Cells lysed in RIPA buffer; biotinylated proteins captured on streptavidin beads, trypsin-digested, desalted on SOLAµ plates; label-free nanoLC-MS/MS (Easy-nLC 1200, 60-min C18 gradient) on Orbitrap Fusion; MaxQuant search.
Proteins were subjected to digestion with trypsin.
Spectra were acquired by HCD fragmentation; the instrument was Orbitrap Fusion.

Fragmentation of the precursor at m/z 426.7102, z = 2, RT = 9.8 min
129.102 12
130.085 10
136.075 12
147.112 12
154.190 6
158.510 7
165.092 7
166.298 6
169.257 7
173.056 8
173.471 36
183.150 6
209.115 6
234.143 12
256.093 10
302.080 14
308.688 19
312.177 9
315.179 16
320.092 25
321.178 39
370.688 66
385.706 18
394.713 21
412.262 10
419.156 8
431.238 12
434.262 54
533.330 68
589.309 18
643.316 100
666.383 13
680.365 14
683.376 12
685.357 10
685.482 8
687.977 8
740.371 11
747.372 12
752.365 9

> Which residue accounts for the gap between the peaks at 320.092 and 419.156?
Peak-to-peak difference 99.064; matches valine (V), residue mass 99.068.

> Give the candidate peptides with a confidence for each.
1. DGM(ox)VLSSK: very high, 99%

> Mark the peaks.
* 129.102 = y1-H2O
* 130.085 = y1-NH3
* 147.112 = y1
* 173.056 = b2
* 234.143 = y2
* 256.093 = b3-CH4SO
* 302.080 = b3-H2O
* 320.092 = b3
* 321.178 = y3
* 394.713 = precursor-CH4SO++
* 419.156 = b4
* 434.262 = y4
* 533.330 = y5
* 680.365 = y6

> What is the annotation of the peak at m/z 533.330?
Ion y5 is the peak at m/z 533.330: the last 5 residues (VLSSK), charge 1+.

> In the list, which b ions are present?
b2, b3 and b4.